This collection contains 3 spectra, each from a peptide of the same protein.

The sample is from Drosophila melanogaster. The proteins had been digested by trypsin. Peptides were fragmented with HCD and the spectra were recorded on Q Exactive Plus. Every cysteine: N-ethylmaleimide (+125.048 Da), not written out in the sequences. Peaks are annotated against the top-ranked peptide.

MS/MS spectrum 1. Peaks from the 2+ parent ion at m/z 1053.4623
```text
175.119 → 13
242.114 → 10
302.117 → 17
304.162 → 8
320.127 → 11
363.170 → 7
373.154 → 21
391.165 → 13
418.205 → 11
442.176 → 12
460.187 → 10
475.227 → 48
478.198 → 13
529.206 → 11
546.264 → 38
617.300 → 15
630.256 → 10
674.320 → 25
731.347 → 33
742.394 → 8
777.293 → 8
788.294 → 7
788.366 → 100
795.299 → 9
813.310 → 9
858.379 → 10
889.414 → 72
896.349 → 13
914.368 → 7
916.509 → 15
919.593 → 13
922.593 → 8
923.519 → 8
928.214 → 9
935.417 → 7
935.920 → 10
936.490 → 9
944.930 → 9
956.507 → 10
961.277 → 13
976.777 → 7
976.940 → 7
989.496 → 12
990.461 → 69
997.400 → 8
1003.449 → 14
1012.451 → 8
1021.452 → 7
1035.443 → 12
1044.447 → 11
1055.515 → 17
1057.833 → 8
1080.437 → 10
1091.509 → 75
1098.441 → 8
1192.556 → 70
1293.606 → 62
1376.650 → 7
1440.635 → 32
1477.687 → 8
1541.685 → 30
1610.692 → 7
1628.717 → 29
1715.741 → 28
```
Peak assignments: 788.366: y9 | 1091.509: y12 | 889.414: y10 | 1192.556: y13 | 990.461: y11 | 1293.606: y14 | 475.227: y4 | 546.264: y5 | 731.347: y8 | 1440.635: y15 | 1541.685: y16 | 1628.717: y17 | 1715.741: y18 | 674.320: y7 | 373.154: b4-H2O | 302.117: b3-H2O | 617.300: y6 | 896.349: b9-H2O | 391.165: b4 | 478.198: b5 | 175.119: y1 | 320.127: b3 | 418.205: y3 | 1044.447: precursor-H2O²⁺ | 858.379: y18²⁺ | 935.920: y20-H2O²⁺ isotope | 460.187: b5-H2O | 813.310: b8 | 795.299: b8-H2O | 1477.687: y16-CH4SO | 304.162: y2 | 997.400: b10-H2O | 1098.441: b11-H2O | 935.417: y20-H2O²⁺ | 1021.452: precursor-CH4SO²⁺ | 914.368: b9 | 363.170: a4 | 1376.650: y15-CH4SO
Candidate: MSTASSTM(+15.99)TTTTTGGGAAGNER (99%)

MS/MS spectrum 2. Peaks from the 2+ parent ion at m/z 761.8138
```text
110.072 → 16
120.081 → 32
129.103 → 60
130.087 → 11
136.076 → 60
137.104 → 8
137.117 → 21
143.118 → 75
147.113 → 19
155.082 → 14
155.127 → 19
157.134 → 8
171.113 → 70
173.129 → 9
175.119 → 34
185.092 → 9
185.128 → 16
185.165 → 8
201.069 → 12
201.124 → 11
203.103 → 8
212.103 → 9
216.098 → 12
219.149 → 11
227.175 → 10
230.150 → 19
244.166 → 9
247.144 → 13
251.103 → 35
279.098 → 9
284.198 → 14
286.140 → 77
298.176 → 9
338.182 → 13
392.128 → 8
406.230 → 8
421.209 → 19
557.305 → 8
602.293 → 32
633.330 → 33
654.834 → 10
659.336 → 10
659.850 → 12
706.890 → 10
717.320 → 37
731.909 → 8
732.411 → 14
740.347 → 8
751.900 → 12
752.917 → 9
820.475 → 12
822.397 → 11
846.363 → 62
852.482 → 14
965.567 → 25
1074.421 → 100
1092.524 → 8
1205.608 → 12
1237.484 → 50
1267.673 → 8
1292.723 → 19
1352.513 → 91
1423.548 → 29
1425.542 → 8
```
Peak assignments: 1074.421: y7 | 1352.513: y9 | 286.140: b3 | 143.118: a2 | 171.113: b2 | 846.363: y6 | 136.076: Imm-Y | 1237.484: y8 | 717.320: y5 | 251.103: DY-CO internal | 175.119: y1 | 602.293: y4 | 1423.548: y10 | 338.182: y2 | 279.098: DY internal | 392.128: YC internal
Candidate: VADYCEDTYYR (99%)
Likely also present: TKNNVLALYVTSAK (2+, m/z 761.44): 147.113: y1 | 230.150: b2 | 406.230: y4 | 557.305: b5 | 852.482: y8 | 965.567: y9 | 1292.723: y12

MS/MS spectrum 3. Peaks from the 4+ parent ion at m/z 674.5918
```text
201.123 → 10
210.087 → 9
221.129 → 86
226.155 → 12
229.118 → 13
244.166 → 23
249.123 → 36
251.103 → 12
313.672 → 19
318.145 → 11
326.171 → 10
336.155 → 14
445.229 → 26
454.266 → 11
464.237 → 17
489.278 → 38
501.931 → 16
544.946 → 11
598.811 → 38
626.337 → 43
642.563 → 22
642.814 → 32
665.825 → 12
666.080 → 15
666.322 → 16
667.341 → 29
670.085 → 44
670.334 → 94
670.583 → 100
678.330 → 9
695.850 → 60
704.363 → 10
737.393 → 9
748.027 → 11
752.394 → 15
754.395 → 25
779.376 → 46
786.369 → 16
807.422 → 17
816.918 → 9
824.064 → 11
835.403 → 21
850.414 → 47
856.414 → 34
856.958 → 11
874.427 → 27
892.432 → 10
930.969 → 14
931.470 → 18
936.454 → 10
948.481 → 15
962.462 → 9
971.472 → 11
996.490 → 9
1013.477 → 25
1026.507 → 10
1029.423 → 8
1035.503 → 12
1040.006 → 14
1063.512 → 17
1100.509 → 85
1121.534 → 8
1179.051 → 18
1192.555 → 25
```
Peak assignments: 670.583: precursor-NH3⁴⁺ isotope | 670.334: precursor-NH3⁴⁺ | 695.850: y13²⁺ | 670.085: precursor-H2O⁴⁺ | 626.337: y5 | 598.811: y11²⁺ | 489.278: y4 | 856.414: y23³⁺ | 642.814: y23⁴⁺ isotope | 667.341: y12²⁺ | 874.427: y16²⁺ | 445.229: y12³⁺ | 1192.555: b10 | 754.395: y6 | 642.563: y23⁴⁺ | 835.403: b7 | 313.672: y5²⁺ | 1179.051: y21²⁺ | 931.470: y17²⁺ isotope | 464.237: y13³⁺ | 807.422: y7-H2O | 1063.512: b9 | 501.931: y14³⁺ | 786.369: y21³⁺ | 948.481: b8 | 752.394: y14²⁺ | 930.969: y17²⁺ | 1040.006: y19²⁺ | 229.118: ID internal | 1035.503: b19²⁺ | 226.155: b2 | 251.103: YS internal | 544.946: y15³⁺ | 824.064: y22³⁺ | 748.027: y20³⁺ | 454.266: b4 | 971.472: b18²⁺ | 704.363: b6 | 326.171: PID internal | 1026.507: y9 | 892.432: b16²⁺ | 201.123: ID-CO internal | 816.918: y15²⁺ | 996.490: y18²⁺ | 962.462: b18-H2O²⁺ | 1121.534: y20²⁺
Candidate: KPIDYSMLDEIGHGINSAQHSQVR (99%)
Likely also present: TFSYAGFEMAPK (2+, m/z 674.82): 244.166: y2 | 249.123: b2 | 336.155: b3 | 779.376: y7 | 850.414: y8 | 1013.477: y9 | 1100.509: y10

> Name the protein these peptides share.
Abelson interacting protein, isoform D (Abi, A0A0B4K774).

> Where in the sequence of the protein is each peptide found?
VADYCEDTYYR (41-51), KPIDYSMLDEIGHGINSAQHSQVR (151-174), MSTASSTMTTTTTGGGAAGNER (260-281).

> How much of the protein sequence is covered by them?
12% of the sequence (57 out of 477 residues).